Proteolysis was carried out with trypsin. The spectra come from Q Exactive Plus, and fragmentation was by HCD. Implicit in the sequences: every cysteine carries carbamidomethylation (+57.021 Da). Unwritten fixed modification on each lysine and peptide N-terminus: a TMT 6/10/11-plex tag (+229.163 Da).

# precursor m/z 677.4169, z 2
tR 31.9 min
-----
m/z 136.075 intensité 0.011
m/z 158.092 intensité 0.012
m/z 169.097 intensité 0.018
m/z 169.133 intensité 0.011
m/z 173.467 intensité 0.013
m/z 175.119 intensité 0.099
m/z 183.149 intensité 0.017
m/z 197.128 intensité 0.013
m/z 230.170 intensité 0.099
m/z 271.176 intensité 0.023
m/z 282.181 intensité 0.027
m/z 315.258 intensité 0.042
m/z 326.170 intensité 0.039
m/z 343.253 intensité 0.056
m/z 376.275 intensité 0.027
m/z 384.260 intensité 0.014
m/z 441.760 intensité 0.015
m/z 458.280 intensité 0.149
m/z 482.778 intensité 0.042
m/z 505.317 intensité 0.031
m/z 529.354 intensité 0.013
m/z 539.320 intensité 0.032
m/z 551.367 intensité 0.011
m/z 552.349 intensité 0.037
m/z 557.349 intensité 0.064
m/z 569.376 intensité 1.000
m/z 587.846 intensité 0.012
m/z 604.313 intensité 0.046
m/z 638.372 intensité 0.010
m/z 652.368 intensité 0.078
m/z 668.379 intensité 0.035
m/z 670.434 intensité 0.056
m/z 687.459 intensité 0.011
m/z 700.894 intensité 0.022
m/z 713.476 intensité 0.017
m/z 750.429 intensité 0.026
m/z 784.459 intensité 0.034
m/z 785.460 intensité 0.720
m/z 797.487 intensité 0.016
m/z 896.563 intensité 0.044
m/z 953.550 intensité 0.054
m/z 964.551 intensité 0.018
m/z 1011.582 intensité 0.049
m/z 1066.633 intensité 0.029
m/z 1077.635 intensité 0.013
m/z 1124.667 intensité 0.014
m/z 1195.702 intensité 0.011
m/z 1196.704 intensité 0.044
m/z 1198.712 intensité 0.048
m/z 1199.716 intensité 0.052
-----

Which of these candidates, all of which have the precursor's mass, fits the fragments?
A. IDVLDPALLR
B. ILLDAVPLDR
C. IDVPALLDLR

Result: A, IDVLDPALLR.

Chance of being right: 0.99
Peaks accounted for:
569.376	y5
785.460	b5
458.280	b2
230.170	whole tag
175.119	y1
557.349	b3
343.253	b1
670.434	b4
953.550	b7
1011.582	y9
896.563	y8
315.258	a1
326.170	internal LDP
552.349	y5-NH3
1066.633	b8
282.181	internal PAL
271.176	y2-NH3
169.097	internal PA
797.487	y7
384.260	y3-NH3
529.354	a3
158.092	y1-NH3